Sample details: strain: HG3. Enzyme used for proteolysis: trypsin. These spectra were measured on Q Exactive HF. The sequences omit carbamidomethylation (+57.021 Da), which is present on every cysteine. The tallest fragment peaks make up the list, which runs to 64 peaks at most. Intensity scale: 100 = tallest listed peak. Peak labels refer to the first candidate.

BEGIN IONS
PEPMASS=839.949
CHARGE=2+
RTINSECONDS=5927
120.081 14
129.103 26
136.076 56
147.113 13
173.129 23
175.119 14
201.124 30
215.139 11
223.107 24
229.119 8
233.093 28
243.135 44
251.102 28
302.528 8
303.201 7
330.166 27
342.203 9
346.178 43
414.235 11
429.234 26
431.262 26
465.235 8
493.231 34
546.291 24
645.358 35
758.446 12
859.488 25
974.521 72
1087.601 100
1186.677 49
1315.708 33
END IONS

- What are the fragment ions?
  147.113 -> y1+ +K | 303.201 -> y3+ +GV | 431.262 -> y4+ +Q | 546.291 -> y5+ +D | 645.358 -> y6+ +V | 758.446 -> y7+ +L | 859.488 -> y8+ +T | 974.521 -> y9+ +D | 1087.601 -> y10+ +L | 1186.677 -> y11+ +V | 1315.708 -> y12+ +E | 251.102 -> b2+ +YS | 493.231 -> b4+ +LE | 129.103 -> y1-H2O+ | 414.235 -> y4-NH3+ | 233.093 -> b2-H2O+ | 346.178 -> b3-H2O+ | 223.107 -> a2+ | 465.235 -> a4+ | 173.129 -> internal-SL-CO | 201.124 -> internal-SL | 215.139 -> internal-TL | 229.119 -> internal-EV | 243.135 -> internal-LE | 330.166 -> internal-SLE | 342.203 -> internal-LEV | 429.234 -> internal-SLEV | 136.076 -> Imm-Y

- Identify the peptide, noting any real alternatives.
  YSLEVLDTLVDQGVK - 99%

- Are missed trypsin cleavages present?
  Missed cleavages: none.

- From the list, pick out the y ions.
  y1, y3, y4, y5, y6, y7, y8, y9, y10, y11 and y12.

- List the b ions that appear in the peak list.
  b2 and b4.

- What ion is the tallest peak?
  Peak m/z 1087.601 -> y10+: the last 10 residues (LDTLVDQGVK), charge 1+.